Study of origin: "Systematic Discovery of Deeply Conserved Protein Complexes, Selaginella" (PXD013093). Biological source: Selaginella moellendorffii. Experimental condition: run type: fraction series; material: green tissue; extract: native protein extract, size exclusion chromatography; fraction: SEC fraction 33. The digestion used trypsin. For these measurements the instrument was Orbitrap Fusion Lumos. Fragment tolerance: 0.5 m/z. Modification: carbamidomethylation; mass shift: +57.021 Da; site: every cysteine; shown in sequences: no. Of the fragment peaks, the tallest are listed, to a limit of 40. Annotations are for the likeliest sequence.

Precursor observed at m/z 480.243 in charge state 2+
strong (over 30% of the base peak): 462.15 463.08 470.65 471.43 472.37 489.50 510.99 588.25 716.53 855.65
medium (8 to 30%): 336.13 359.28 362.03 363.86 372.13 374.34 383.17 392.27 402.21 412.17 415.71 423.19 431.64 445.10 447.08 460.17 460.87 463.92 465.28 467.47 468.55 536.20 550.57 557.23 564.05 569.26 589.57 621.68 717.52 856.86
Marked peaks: [(372.13, "b3"), (374.34, "y3"), (471.43, "p-H2O^2+"), (489.50, "y4"), (569.26, "b5-NH3"), (588.25, "y5"), (716.53, "y6"), (717.52, "y6 isotope")]
Proposed peptide: NEQVDQVK
Estimated confidence: 0.98
Chemical formula: C39H66N12O16
Theoretical neutral mass: 958.4720 Da
Matched intensity: 32%
Cleavages seen: 4 of 7
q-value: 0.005
Source protein: Single-stranded DNA binding protein Ssb-like OB fold domain-containing protein (SELMODRAFT_159151, D8RNU9)
Organism: Selaginella moellendorffii
Observed mass: 958.471 Da
Order not shown by the fragments: N1-E2, Q6-K8